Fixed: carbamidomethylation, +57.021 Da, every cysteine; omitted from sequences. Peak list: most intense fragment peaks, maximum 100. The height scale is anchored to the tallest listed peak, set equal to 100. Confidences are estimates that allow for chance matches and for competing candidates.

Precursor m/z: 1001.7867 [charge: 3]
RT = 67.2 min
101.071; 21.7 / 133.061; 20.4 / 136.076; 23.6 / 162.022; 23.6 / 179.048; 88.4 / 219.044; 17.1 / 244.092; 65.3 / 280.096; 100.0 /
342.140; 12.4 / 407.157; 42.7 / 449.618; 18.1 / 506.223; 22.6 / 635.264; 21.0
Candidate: DQYVEPENVAVQCDSGYVVVGSQSITC [0.60]; or anything else [0.40]
Precursor neutral mass: 3002.338 Da
Fragment matches:
  179.048 y1 +C
  280.096 y2 +T
  244.092 b2 +DQ
  407.157 b3 +Y
  506.223 b4 +V
  635.264 b5 +E
  101.071 imm Q
  136.076 imm Y

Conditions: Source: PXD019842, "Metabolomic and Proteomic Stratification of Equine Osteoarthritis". This one is from Equus caballus. Sample details: material: synovial fluid; extract: ProteoMiner depleted. Proteins were digested with trypsin. The instrument in this experiment was Q Exactive.